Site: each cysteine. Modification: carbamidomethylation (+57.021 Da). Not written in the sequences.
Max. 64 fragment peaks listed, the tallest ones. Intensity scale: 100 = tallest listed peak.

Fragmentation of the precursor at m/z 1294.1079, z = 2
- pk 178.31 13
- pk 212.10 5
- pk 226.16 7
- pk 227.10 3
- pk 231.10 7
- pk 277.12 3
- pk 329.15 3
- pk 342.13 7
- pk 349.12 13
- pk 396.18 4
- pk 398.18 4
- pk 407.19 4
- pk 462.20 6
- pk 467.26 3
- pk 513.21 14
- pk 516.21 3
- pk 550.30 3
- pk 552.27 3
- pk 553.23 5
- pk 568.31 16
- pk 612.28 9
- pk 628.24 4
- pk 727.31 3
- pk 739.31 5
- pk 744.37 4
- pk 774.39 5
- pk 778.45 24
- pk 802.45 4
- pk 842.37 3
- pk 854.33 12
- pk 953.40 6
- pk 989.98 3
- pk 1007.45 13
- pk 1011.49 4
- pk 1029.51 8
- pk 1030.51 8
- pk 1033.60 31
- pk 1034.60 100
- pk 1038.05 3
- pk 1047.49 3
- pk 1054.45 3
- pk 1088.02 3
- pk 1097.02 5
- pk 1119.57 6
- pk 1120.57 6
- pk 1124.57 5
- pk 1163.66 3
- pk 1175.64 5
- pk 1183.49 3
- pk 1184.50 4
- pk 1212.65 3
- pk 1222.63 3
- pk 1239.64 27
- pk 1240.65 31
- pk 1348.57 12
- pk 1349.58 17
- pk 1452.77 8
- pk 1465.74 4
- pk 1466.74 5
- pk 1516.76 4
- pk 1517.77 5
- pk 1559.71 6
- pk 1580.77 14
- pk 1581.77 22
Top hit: SNM[+15.9949]LPKGPSTPLPEDPN[+0.9840]WNVTEF
P(correct): 55%
Next best: SNM[+15.9949]LPKGPSTPLPEDPNWN[+0.9840]VTEF [30%]
Too few site-determining ions to place the modification firmly.
Protein: Aminopeptidase N (ANPEP, P15144); Species: Homo sapiens; Precursor neutral mass: 2586.201 Da
Peak labels (best match): y2-H2O 277.12, PED internal 342.13, b3 349.12, y3 396.18, b4 462.20, PKGPS internal 467.26, PN[+0.9840]WN internal 513.21, PLPED internal 552.27, PKGPST internal 568.31, PN[+0.9840]WNV internal 612.28, b7 744.37, y8 1007.45, b10-H2O 1011.49, b10 1029.51, b10 iso1 1030.51, b20-NH3^2 1088.02, b12-CH4SO 1175.64, b12 1239.64, b12 iso1 1240.65, y11 1348.57, y11 iso1 1349.58, b14 1465.74, b14 iso1 1466.74, b15-CH4SO 1516.76, b15-CH4SO iso1 1517.77, b15 1580.77, b15 iso1 1581.77

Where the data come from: The material is from Homo sapiens. Proteins were subjected to digestion with chymotrypsin. Fragmentation = HCD.